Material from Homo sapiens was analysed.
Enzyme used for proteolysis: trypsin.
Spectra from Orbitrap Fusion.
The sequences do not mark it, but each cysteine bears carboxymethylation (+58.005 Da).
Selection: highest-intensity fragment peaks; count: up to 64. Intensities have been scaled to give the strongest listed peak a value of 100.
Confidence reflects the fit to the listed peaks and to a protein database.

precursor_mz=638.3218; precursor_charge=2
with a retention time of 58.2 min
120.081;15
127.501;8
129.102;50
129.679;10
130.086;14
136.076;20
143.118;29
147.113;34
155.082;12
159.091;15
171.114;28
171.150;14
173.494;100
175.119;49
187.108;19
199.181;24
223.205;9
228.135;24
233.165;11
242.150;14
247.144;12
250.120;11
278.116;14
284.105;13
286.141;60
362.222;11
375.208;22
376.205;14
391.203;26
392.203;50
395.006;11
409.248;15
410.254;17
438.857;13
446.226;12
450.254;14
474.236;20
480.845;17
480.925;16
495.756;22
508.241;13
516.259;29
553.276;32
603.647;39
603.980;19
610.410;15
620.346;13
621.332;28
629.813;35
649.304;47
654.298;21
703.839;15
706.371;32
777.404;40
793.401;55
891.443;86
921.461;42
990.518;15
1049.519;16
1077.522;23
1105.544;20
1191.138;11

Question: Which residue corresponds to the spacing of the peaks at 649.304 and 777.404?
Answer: That is a gap of 128.100, so it matches lysine (K) (residue mass 128.095).

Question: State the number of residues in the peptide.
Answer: Peptide length = 11 residues.

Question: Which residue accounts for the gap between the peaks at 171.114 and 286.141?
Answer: The gap equals 115.027 and corresponds to aspartate (D), which has a residue mass of 115.027.

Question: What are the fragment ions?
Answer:
m/z 143.118: a2
m/z 171.114: b2
m/z 175.119: y1
m/z 286.141: b3
m/z 446.226: y7++
m/z 495.756: y8++
m/z 553.276: y9++
m/z 629.813: precursor-NH3++
m/z 649.304: y5
m/z 777.404: y6
m/z 891.443: y7
m/z 990.518: y8
m/z 1105.544: y9

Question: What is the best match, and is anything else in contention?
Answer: GLDVNKCEIAR
Confidence: 0.99